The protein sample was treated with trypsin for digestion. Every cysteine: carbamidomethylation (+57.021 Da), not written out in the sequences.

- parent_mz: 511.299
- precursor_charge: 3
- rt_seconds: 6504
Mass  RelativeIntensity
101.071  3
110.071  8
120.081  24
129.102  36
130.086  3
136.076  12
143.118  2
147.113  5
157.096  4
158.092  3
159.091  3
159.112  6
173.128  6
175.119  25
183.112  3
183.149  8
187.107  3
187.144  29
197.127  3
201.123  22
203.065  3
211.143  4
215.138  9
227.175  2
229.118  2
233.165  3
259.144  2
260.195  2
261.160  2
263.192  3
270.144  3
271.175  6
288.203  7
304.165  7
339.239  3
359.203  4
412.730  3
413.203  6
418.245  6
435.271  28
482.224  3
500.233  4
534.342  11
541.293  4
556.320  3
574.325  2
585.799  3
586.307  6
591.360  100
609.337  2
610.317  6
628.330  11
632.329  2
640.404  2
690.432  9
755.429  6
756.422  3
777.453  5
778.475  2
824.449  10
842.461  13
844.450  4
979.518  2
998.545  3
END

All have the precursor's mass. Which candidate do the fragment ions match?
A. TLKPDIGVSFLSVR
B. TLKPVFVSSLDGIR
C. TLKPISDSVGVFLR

The peptide is TLKPISDSVGVFLR (C).

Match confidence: high, 99%
Explained peaks:
- imm(F), 120.081
- int(VG-CO), 129.102
- int(VG), 157.096
- y1-NH3, 158.092
- int(SV-CO), 159.112
- int(IS-CO), 173.128
- y1, 175.119
- int(IS-H2O), 183.112
- int(PI-CO), 183.149
- int(SV), 187.107
- a2, 187.144
- b2-H2O, 197.127
- int(IS), 201.123
- int(SD), 203.065
- int(PI), 211.143
- b2, 215.138
- int(FL-CO), 233.165
- int(FL), 261.160
- y2-NH3, 271.175
- y2, 288.203
- int(GVF), 304.165
- int(LKP), 339.239
- b8-H2O²⁺, 412.730
- int(PISD), 413.203
- y3-NH3, 418.245
- y3, 435.271
- int(PISDS), 500.233
- y4, 534.342
- y5, 591.360
- b6, 640.404
- y6, 690.432
- b7, 755.429
- y7, 777.453
- b8-H2O, 824.449
- b8, 842.461
- y9, 979.518
- b10, 998.545